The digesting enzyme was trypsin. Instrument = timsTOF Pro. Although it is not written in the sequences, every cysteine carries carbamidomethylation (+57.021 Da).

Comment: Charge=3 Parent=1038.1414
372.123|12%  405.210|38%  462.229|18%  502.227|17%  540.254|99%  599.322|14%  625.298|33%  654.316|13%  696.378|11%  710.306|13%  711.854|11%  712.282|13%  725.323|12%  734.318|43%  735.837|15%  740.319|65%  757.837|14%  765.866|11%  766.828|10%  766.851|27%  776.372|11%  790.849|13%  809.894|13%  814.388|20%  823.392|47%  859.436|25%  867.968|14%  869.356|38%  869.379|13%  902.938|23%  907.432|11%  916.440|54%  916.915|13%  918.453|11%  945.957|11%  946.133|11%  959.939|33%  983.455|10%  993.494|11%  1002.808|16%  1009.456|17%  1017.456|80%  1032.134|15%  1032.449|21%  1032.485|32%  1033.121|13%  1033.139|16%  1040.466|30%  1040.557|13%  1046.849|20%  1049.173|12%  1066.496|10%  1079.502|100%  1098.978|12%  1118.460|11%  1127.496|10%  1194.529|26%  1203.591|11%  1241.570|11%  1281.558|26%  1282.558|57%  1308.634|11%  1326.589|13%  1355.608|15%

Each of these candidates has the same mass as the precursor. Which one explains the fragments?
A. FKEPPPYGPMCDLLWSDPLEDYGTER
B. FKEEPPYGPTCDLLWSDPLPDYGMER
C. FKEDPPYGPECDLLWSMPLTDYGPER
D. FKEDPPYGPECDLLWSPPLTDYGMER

A = FKEPPPYGPMCDLLWSDPLEDYGTER. Number of matched b and y ions: 21 for A, 2 for B, 1 for C and 1 for D.

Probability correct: 0.99
Ions assigned: 462.229: y4 | 625.298: y5 +Y | 740.319: y6 +D | 869.356: y7 +E | 1079.502: y9 +PL | 540.254: y9(2+) | 1194.529: y10 +D | 1281.558: y11 +S | 734.318: y12(2+) +W | 1098.978: y18(2+) | 1127.496: y19(2+) +G | 405.210: b3 +FKE | 599.322: b5 +PP | 696.378: b6 +P | 859.436: b7 +Y | 916.440: b8 +G | 710.306: b12(2+) | 766.851: b13(2+) +L | 823.392: b14(2+) +L | 959.939: b16(2+) +WS | 1017.456: b17(2+) +D | 725.323: y12-18(2+) | 757.837: b13-18(2+) | 814.388: b14-18(2+) | 907.432: b15-18(2+) | 1032.134: precursor-18(3+) | 1032.449: precursor-17(3+) | 502.227: internal LWSD